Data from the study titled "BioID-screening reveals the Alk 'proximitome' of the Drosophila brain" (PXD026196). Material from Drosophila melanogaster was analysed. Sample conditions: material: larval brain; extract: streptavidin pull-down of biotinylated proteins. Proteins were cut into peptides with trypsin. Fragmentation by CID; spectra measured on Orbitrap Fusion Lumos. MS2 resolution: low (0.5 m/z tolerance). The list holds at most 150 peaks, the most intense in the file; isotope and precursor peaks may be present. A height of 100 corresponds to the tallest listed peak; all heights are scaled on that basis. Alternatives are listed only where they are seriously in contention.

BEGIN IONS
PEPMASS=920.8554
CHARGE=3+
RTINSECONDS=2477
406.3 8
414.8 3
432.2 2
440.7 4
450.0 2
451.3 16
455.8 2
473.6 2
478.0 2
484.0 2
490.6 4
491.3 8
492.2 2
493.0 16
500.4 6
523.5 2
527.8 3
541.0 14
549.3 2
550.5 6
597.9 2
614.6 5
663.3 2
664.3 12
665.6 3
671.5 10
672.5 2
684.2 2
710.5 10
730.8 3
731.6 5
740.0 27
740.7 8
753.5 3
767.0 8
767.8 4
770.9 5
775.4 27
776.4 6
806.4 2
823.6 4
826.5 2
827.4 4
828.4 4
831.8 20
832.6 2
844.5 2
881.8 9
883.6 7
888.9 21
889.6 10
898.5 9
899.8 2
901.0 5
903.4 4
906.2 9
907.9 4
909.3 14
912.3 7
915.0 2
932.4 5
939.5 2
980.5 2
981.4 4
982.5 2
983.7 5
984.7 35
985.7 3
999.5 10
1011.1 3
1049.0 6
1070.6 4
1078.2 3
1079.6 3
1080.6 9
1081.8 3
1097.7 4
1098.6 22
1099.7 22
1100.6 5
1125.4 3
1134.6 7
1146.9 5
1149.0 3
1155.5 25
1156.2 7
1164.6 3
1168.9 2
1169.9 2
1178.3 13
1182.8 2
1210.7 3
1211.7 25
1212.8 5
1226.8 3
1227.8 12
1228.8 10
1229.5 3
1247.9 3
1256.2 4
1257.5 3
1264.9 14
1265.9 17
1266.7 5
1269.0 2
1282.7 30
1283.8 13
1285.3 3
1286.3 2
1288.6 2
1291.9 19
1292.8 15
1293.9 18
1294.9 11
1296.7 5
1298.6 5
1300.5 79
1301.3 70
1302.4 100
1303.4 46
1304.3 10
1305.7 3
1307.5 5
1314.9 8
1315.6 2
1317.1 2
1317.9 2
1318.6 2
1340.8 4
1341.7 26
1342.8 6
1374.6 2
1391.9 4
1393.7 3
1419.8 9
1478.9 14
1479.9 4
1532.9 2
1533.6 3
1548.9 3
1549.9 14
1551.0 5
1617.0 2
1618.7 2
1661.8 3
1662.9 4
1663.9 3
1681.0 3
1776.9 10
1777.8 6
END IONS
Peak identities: y1 +K[+304.2071] (451.3) | y2 +K[+304.2071] (883.6) | y3 +T (984.7) | y3++ (493.0) | y5 +QD (1227.8) | y6 +N (1341.7) | y6++ (671.5) | y7 +H (1478.9) | y7++ (740.0) | y8 +A (1549.9) | y8++ (775.4) | y10++ +VI (881.8) | y16++ (1178.3) | b1 +[+304.2071]-T (406.3) | b4 +SGN (664.3) | b5 +Y (827.4) | b6 +A (898.5) | b7 +T (999.5) | b8 +V (1098.6) | b9 +I (1211.7) | b10 +A (1282.7) | b11 +H (1419.8) | b11++ (710.5) | b13 +NQ (1661.8) | b14 +D (1776.9) | b14++ (888.9) | b16++ +TK[+304.2071] (1155.5) | y5-NH3 (1210.7) | b8-H2O (1080.6) | b8-H2O++ (541.0) | b13++ or y9++ (831.8) | y3 isotope (985.7) | b9 isotope (1212.8) | y5 isotope (1228.8) | b10 isotope (1283.8) | y6 isotope (1342.8) | y7 isotope (1479.9) | y8 isotope (1551.0) | b14 isotope (1777.8)
Putative peptide: [+304.2071]-TSGNYATVIAHNQDTK[+304.2071]K[+304.2071]
Certainty: almost certain
Modifications: a TMTpro tag on the N-terminus, a TMTpro tag on K16 and a TMTpro tag on K17; Molecular formula: C102[13C]21H201N27[15N]6O37; Precursor mass error: +2.0 ppm; Cleavages seen: 14 of 16; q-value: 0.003